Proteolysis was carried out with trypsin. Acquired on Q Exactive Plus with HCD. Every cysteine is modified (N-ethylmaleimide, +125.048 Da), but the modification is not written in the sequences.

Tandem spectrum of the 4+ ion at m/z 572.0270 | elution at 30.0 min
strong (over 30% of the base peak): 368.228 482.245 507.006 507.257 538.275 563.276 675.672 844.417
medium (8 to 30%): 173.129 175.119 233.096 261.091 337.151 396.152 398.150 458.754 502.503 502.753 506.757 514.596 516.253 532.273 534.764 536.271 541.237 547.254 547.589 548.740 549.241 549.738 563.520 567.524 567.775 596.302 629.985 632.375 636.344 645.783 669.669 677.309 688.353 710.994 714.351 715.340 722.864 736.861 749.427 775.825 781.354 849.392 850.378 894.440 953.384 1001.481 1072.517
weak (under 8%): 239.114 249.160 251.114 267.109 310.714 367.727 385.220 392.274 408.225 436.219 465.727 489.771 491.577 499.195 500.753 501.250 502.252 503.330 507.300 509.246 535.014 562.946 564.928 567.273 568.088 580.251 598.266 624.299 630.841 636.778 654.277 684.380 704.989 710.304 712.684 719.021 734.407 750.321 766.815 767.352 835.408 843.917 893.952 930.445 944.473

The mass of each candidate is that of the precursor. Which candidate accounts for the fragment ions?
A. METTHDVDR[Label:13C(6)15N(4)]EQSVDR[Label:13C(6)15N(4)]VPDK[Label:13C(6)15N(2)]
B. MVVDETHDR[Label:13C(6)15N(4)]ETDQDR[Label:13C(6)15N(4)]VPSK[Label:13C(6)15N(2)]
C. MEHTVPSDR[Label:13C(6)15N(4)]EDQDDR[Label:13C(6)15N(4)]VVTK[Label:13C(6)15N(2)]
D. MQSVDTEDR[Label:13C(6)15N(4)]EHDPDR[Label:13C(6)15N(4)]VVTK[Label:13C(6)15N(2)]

C fits best.

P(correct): 99%
Labelled peaks: y9-H2O^2 at 538.275, y6^2 at 368.228, y17^4 at 507.006, y14^3 at 563.276, y17^4 13C at 507.257, y14^2 at 844.417, y17^3 at 675.672, prec-NH3^4 at 567.775, prec-H2O^4 at 567.524, b18^3 at 710.994, b3 at 398.150, b13^2 at 775.825, y16^3 at 629.985, a2 at 233.096, b2 at 261.091, b17^3 at 677.309, y15^3 at 596.302, y16^2 at 944.473, y5^2 at 310.714, y8^2 at 489.771, b5-H2O at 580.251, b13-H2O^2 at 766.815, b5 at 598.266, y15^2 at 893.952, b4 at 499.195, b11^2 at 654.277, y14-H2O^2 at 835.408